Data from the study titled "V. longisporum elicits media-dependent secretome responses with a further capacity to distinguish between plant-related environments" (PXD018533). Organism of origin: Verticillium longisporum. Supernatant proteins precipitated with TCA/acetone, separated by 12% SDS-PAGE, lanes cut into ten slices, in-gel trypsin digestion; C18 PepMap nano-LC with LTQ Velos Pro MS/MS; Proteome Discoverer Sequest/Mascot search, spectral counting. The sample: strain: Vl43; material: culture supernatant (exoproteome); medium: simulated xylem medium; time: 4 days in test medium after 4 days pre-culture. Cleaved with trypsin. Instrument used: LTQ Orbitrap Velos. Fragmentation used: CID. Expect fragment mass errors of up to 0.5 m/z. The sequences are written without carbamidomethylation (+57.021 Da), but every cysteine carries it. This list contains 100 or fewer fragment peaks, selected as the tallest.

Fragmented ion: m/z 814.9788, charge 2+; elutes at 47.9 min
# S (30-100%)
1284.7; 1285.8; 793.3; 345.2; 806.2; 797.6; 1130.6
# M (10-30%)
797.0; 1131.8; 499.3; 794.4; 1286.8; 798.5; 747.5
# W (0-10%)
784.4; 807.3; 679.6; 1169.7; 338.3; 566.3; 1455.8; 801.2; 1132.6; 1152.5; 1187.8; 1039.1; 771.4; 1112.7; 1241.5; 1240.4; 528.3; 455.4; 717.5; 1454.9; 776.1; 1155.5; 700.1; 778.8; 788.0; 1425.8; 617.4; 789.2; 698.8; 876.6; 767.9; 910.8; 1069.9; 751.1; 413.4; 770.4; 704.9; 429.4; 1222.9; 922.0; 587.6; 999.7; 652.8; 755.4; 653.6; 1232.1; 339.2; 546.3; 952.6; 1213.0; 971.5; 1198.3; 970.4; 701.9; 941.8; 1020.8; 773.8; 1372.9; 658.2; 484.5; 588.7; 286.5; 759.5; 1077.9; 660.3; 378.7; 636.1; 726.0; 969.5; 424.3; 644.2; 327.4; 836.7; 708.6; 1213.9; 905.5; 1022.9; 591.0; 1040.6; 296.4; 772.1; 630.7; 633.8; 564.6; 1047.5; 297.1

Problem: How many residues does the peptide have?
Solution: Length: 14 residues.

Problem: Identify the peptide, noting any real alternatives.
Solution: TLQRPILFVTDGLR
Conf.: 0.98
Other candidates: -

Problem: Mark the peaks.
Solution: y3 345.2, y6 660.3, y10 1130.6, y10 2+ 566.3, b4 499.3, b8 969.5, b10 1169.7, b11 1284.7, b13 1454.9, y10-H2O 1112.7, b8-NH3 952.6, prec-H2O 2+ 806.2, y10 13C 1131.8, b11 13C 1285.8

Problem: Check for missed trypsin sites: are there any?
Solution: No missed sites.

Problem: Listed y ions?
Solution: y3, y6 and y10.

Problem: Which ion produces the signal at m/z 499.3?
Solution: At m/z 499.3 the ion is b4, which denotes the first 4 residues (TLQR), charge 1+.

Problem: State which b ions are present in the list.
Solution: b4, b8, b10, b11 and b13.